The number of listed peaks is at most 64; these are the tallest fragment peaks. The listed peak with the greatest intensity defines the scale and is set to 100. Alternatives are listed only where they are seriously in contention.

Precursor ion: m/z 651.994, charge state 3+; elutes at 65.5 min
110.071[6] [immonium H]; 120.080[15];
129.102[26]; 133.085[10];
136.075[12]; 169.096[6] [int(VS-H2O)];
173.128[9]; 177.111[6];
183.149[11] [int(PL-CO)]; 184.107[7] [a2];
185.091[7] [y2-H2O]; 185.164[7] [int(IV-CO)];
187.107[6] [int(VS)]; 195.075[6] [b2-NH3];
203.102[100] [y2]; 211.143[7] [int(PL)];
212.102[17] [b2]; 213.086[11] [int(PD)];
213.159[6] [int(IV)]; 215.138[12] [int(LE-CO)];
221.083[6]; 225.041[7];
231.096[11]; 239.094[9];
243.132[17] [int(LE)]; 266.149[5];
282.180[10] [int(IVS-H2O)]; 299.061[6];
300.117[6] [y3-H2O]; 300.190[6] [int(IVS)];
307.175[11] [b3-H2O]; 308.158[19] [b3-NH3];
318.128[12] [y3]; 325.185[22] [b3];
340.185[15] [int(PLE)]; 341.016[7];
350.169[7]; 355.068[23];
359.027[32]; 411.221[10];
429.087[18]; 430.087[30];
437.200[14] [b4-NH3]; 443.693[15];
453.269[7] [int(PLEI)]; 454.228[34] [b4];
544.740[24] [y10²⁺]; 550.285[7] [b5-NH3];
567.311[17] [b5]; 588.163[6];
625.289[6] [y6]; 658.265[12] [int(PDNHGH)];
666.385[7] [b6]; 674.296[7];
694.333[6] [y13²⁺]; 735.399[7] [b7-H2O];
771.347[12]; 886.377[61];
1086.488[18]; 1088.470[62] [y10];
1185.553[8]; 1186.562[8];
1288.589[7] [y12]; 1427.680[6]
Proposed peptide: NPLEIVSIPDNHGHIDPS
Probability correct: 0.99
PTMs: none
Monoisotopic mass: 1952.9592 Da
Explained intensity: 58%
Cleavages seen: 9 of 17
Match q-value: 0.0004
Measured neutral mass: 1952.960 Da
Residues whose order the peaks leave open: N1-P2, S7-I8, P9-H12, G13-I15, P17-S18

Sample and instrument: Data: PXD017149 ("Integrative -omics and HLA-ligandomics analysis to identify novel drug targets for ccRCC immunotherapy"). The analysed material came from Homo sapiens. Recorded for this sample: material: tumor tissue; clinical group: clear cell renal cell carcinoma; extract: HLA class II peptides (Tü39 and L243 immunoprecipitation). Which protease was used? None; the peptides were measured undigested. Mass spectrometer: LTQ Orbitrap. Fragmentation method: HCD.